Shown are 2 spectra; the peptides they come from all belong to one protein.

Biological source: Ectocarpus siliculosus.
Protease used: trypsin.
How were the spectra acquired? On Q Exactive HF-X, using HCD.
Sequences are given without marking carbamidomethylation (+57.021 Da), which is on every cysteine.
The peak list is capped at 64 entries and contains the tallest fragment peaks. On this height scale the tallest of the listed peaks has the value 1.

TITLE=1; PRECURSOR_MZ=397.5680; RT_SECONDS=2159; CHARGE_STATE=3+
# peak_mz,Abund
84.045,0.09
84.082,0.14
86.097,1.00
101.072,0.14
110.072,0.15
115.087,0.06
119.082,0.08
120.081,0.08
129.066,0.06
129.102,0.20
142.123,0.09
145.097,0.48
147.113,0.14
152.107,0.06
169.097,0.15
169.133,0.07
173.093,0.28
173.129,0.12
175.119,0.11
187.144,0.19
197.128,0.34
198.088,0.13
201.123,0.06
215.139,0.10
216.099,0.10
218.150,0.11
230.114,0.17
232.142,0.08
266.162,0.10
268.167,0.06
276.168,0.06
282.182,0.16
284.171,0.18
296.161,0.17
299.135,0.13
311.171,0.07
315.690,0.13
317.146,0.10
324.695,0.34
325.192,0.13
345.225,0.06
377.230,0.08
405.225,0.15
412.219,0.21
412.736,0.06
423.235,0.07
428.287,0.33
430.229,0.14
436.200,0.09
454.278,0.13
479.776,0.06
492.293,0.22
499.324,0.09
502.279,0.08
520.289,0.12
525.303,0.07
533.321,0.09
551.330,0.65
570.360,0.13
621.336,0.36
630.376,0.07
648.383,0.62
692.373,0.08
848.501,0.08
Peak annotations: 84.045 (imm. Q-NH3); 84.082 (imm. K-NH3); 86.097 (imm. L/I); 101.072 (imm. Q); 110.072 (imm. H); 129.102 (y(1)-H2O); 147.113 (y(1)); 173.129 (internal SL-CO); 187.144 (a(2)); 197.128 (b(2)-H2O); 198.088 (internal QS-H2O); 201.123 (internal SL); 215.139 (b(2)); 216.099 (internal QS); 230.114 (internal TQ); 266.162 (y(2)-H2O); 268.167 (internal PGL); 276.168 (y(5)²⁺); 284.171 (y(2)); 299.135 (internal TQS-H2O); 317.146 (internal TQS); 324.695 (y(6)²⁺); 405.225 (internal PGLH); 412.219 (b(4)-H2O); 430.229 (b(4)); 454.278 (y(4)); 479.776 (y(9)-H2O²⁺); 502.279 (internal PPGLH); 525.303 (b(5)-H2O); 551.330 (y(5)); 648.383 (y(6)); 848.501 (y(8))
Peptide matches:
1. LTQSLPPGLHK | very strong, 99%

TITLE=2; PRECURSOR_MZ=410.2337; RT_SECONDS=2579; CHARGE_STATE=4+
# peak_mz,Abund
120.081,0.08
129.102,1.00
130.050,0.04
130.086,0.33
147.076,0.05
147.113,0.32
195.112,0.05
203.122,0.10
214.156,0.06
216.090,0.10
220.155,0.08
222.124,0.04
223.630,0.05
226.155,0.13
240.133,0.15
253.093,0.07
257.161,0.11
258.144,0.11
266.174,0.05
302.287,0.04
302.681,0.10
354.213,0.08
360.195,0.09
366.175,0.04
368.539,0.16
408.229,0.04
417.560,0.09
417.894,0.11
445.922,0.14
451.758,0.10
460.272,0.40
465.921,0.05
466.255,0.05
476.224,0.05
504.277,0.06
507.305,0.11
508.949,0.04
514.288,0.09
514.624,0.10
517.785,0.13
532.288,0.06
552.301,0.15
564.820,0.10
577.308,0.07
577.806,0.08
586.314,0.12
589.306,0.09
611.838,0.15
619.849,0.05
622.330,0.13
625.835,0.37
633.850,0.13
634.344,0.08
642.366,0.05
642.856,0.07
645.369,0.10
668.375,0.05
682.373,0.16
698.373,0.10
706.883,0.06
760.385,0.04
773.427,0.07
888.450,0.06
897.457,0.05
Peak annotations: 120.081 (imm. F); 129.102 (y(1)-H2O); 130.086 (y(1)-NH3); 147.113 (y(1)); 226.155 (b(2)); 253.093 (internal HD); 257.161 (y(2)-H2O); 258.144 (y(2)-NH3); 302.681 (b(5)²⁺); 354.213 (b(3)); 360.195 (b(6)²⁺); 366.175 (internal IHD); 368.539 (b(9)³⁺); 417.560 (b(10)³⁺); 417.894 (b(10)³⁺+i); 451.758 (y(7)-NH3²⁺); 460.272 (y(7)²⁺); 507.305 (internal KQIH); 514.288 (y(12)³⁺); 514.624 (y(12)³⁺+i); 517.785 (y(8)²⁺); 532.288 (internal IRDF); 552.301 (b(9)²⁺); 577.308 (y(9)-H2O²⁺); 577.806 (y(9)-NH3²⁺); 586.314 (y(9)²⁺); 625.835 (b(10)²⁺); 633.850 (y(10)-H2O²⁺); 634.344 (y(10)-NH3²⁺); 642.856 (y(10)²⁺); 682.373 (b(11)²⁺); 698.373 (y(11)-NH3²⁺); 706.883 (y(11)²⁺)
Peptide matches:
1. PKQIHDIRDFLQK | very strong, 99%

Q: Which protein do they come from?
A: 60S ribosomal protein L38 (Esi_0164_0030, D7FM71).

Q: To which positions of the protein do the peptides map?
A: PKQIHDIRDFLQK (2-14), LTQSLPPGLHK (58-68).

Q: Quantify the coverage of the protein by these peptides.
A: 33% coverage, from 24 of 72 residues.